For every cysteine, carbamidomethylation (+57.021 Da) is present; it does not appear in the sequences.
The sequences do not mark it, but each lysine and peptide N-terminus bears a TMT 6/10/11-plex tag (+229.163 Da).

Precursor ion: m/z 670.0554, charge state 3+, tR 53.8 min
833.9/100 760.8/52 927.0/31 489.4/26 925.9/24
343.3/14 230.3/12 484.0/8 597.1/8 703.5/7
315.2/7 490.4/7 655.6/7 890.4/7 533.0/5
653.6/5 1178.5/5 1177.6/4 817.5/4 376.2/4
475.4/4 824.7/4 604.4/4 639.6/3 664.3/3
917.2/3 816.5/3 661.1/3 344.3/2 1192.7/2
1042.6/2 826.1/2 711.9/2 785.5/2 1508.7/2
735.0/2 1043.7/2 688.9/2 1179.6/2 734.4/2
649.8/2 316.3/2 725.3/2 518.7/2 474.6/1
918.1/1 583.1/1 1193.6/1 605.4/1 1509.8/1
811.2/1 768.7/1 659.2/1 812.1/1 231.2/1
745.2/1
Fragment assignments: nothing assigned
Putative peptide: unidentified

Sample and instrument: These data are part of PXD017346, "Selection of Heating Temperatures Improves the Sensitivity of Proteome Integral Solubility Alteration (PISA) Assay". Organism: Homo sapiens. Experimental condition: material: cell line lysate. The sample was digested using trypsin. Precursors were fragmented using CID; instrument: Orbitrap Fusion. Fragment m/z values are accurate only to about 0.5.